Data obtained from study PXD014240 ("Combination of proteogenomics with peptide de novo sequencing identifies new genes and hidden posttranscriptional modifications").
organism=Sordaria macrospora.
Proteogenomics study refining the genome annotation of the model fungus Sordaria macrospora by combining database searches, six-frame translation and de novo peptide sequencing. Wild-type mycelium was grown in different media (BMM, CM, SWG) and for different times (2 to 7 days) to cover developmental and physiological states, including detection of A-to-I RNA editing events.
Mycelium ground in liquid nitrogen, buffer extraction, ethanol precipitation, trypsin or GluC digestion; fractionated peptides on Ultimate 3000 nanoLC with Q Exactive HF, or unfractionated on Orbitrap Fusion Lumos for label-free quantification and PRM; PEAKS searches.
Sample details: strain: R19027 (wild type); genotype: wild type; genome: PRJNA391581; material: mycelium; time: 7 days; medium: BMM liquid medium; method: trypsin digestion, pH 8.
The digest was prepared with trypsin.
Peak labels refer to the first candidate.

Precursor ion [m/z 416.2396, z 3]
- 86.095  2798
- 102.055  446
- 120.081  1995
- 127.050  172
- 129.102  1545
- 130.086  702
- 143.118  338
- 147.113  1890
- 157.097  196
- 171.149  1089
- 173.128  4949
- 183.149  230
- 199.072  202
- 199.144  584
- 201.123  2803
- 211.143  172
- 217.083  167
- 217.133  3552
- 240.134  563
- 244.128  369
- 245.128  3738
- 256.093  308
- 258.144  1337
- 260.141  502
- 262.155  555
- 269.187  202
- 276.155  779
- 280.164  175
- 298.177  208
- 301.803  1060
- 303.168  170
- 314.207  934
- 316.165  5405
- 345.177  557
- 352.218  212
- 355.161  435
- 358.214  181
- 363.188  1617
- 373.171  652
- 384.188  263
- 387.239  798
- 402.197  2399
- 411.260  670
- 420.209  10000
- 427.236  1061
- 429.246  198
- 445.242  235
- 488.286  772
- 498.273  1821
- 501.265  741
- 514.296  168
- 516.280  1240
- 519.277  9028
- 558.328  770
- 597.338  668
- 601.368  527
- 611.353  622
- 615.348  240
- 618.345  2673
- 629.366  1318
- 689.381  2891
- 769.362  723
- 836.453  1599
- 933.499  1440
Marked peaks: {"420.209": "y4", "519.277": "y5", "316.165": "int(PFA)", "173.128": "a2", "245.128": "int(PF)", "217.133": "int(PF-CO)", "689.381": "y7", "201.123": "b2", "86.095": "L/I immonium", "618.345": "y6", "402.197": "y4-H2O", "120.081": "F immonium", "147.113": "y1", "363.188": "y3", "836.453": "y8", "129.102": "y1-H2O", "933.499": "y9", "258.144": "y2-H2O", "629.366": "b6", "171.149": "int(VV-CO)", "314.207": "b3", "276.155": "y2", "558.328": "b5", "501.265": "y5-H2O", "130.086": "y1-NH3", "411.260": "b4", "373.171": "int(VGSE)", "611.353": "b6-H2O", "199.144": "int(VV)", "345.177": "y3-H2O", "601.368": "a6", "260.141": "y5(2+)", "102.055": "E immonium", "244.128": "int(VGS)", "183.149": "int(IP-CO)", "199.072": "int(SE-H2O)", "429.246": "int(IPFA)", "157.097": "int(VG)", "358.214": "int(IPF)", "211.143": "int(IP)", "217.083": "int(SE)"}
Ranked matches:
1. SLIPFAVVGSEK [99%]
Elemental formula: C58H95N13O17; Taxon: Sordaria macrospora